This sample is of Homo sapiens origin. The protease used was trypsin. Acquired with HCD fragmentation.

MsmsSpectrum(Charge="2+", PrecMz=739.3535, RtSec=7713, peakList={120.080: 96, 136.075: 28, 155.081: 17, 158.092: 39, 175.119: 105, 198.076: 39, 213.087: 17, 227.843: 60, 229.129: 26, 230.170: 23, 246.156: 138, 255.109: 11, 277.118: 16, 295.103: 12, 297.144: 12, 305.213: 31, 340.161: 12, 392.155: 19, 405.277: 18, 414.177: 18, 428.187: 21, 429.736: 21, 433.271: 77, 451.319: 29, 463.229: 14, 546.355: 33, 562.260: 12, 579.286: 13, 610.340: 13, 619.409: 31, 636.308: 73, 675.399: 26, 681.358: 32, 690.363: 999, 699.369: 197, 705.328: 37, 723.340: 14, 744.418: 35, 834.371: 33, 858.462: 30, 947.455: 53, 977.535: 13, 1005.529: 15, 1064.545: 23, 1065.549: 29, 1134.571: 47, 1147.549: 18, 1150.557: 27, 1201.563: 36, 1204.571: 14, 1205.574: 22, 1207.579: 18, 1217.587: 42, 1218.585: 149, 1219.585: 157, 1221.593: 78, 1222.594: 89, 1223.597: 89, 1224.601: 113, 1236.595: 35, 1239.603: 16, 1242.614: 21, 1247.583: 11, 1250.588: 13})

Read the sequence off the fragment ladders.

Precursor: m/z 739.3535; charge: 2+; neutral mass: 1476.692 Da.

y series | from C-terminus | start H2O + H+ (19.018):
y1 175.119: +156.101 = R
y2 246.156: +71.037 = A
y? 579.286: +333.130 = a gap that fits F + W, or M(+15.99) + W (order open)
y? 636.308: +57.022 = G
Subtracting the last y ion from MH+: 841.39 = a gap, not read here

b series (read from the N-terminus; start 1.007, a proton):
b1 433.271: +432.264 = Q with the terminal +304.21
b2 546.355: +113.084 = L/I
b3 675.399: +129.044 = E

b 675.399 plus y 636.308 differs from the neutral mass plus two protons by 167.00 = S(+79.97)

Together the steps give [TMTpro]-QLES[Phospho]G[333.130]AR, with each open stretch written as its mass. Each L may be isoleucine.

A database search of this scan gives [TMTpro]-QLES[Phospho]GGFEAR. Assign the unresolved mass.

Gap 333.130 -> GFE (333.132)
Total: 1476.693 Da calculated, 1476.692 Da from the precursor.

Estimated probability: 99%
Annotation: 690.363 = p-98^2+; 246.156 = y2; 175.119 = y1; 120.080 = imm F; 433.271 = b1; 636.308 = y6; 947.455 = y9-98; 1134.571 = b8-98; 158.092 = y1-17; 705.328 = y7-98; 744.418 = b4-98; 546.355 = b2; 834.371 = y8-98; 305.213 = intact tag; 858.462 = b6-98; 675.399 = b3; 229.129 = y2-17; 405.277 = a1; 277.118 = internal FE; 1005.529 = b7-98; 579.286 = y5; 562.260 = y5-17